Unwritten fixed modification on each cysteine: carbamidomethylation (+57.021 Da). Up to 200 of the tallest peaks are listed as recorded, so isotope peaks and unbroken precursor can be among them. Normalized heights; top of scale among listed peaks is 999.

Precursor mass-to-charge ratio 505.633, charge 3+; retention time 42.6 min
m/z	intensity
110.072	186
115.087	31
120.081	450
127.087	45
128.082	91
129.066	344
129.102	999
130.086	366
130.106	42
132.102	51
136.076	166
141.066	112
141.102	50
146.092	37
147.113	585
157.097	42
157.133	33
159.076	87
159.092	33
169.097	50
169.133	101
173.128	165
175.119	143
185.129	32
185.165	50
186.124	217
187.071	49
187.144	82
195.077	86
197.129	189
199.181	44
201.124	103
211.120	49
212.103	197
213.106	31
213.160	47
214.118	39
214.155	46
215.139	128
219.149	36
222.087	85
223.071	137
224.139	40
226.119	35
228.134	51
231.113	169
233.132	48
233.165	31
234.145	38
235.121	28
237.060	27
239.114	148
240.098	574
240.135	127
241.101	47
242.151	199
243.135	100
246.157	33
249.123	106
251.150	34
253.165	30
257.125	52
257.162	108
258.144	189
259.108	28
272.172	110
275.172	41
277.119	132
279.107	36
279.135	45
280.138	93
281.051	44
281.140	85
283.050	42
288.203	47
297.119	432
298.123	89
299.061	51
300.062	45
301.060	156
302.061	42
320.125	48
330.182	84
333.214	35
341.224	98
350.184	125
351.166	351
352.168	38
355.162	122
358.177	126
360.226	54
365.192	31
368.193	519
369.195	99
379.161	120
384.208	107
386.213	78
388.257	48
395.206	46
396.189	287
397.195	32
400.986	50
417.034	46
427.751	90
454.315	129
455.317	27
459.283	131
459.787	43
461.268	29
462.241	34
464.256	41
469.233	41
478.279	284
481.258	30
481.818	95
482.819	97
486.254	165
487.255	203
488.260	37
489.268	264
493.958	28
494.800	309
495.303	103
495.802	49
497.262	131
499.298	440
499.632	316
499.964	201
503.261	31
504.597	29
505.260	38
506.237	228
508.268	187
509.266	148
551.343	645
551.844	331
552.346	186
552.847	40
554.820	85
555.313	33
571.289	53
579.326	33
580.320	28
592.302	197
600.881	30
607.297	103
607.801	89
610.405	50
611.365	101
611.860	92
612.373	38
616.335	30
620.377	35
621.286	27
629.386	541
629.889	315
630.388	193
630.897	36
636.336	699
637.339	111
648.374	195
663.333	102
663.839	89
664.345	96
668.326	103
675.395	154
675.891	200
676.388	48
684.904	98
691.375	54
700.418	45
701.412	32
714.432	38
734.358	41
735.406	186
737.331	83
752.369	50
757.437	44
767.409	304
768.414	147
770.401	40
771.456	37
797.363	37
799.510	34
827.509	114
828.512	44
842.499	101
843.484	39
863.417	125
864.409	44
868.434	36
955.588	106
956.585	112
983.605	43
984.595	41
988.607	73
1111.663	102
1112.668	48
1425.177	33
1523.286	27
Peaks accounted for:
129.10	y1-H2O
551.34	y9++
147.11	y1
240.10	b2-NH3
629.39	y11++
499.30	parent-H2O+++
297.12	b3-NH3
130.09	y1-NH3
551.84	y9++ 13C
499.63	parent-H2O+++ 13C
629.89	y11++ 13C
494.80	y8++
396.19	b4-NH3
499.96	parent-H2O+++ 13C2
675.89	b12-H2O++ 13C
648.37	y5
630.39	y11++ 13C2
258.14	y2-NH3
552.35	y9++ 13C2
136.08	immonium Y
675.40	b12-H2O++
239.11	b2-H2O
459.28	y7++
454.32	internal LALR
257.16	y2-H2O
495.30	y8++ 13C
611.37	b11-H2O++
684.90	y12-NH3++
298.12	b3-NH3 13C
554.82	b10-H2O++
988.61	y8
257.13	b2
495.80	y8++ 13C2
676.39	b12-H2O++ 13C2
388.26	y3
241.10	b2-NH3 13C
395.21	b4-H2O
459.79	y7++ 13C
130.11	y1-H2O 13C
275.17	y2
552.85	y9++ 13C3
579.33	b6-H2O
555.31	b10-NH3++
397.20	b4-NH3 13C
600.88	y10++
455.32	internal LALR 13C
Peptide call: QQGVLALRPYLQK selected as M+1
How sure: 90%
Molecular formula: C69H116N20O18
Calculated mass: 1512.8776 Da
Intensity explained: 39%
Bond coverage: 9 of 12
Protein match: Methionine--tRNA ligase, cytoplasmic (MARS1, P56192)
Neutral mass: 1513.877 Da (M+1 peak)
Stretches of unproven order: L7-R8, P9-Y10

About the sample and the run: The material is from Homo sapiens. Protein cleavage by trypsin. How were the ions fragmented? By HCD.